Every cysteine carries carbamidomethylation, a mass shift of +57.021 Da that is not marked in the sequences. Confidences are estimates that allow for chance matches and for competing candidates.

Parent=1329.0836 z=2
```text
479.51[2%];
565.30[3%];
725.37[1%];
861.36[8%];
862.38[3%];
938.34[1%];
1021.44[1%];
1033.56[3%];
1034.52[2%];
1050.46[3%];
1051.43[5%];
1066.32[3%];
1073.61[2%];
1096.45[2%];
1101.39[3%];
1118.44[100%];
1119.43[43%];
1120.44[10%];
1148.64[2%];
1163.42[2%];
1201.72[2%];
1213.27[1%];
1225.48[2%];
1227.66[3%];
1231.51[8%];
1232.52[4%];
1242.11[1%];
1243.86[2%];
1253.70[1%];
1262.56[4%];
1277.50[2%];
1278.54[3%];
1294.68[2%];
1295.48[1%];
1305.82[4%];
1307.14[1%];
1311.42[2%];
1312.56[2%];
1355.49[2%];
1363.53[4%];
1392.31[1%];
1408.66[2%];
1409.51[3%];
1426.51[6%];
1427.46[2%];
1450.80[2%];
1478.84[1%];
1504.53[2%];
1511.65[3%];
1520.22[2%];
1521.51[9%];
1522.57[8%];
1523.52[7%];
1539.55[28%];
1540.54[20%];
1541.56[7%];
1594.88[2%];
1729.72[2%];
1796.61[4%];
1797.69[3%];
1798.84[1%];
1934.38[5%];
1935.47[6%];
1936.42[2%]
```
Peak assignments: 565.30 [y5]; 861.36 [y8]; 1021.44 [y9]; 1118.44 [y10]; 1231.51 [y11]; 1426.51 [b12]; 1539.55 [b13]; 1796.61 [b15]; 1101.39 [y10-NH3]; 1163.42 [b10-NH3]; 1277.50 [b11-H2O]; 1278.54 [b11-NH3]; 1409.51 [b12-NH3]; 1521.51 [b13-H2O]; 1511.65 [a13]; 862.38 [y8 isotope]; 1119.43 [y10 isotope]; 1232.52 [y11 isotope]; 1427.46 [b12 isotope]; 1522.57 [b13-H2O isotope]; 1540.54 [b13 isotope]; 1797.69 [b15 isotope]
Proposed sequence: ALFDYNPEDDDMIPCPQAGVSFR - 90%
Modifications: only the fixed ones
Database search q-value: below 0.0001
Observed mass: 2656.153 Da
Order not fixed by the main ion series: A1-M12, P16-A18, G19-R23

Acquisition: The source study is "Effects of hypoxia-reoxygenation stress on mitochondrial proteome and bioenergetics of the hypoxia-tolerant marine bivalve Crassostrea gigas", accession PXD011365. The sample analysed here came from Magallana gigas. Conditions of this sample: material: gill mitochondria; extract: phosphoprotein-enriched mitochondrial proteins. The proteins were cleaved with trypsin. Fragment tolerance: 0.5 m/z.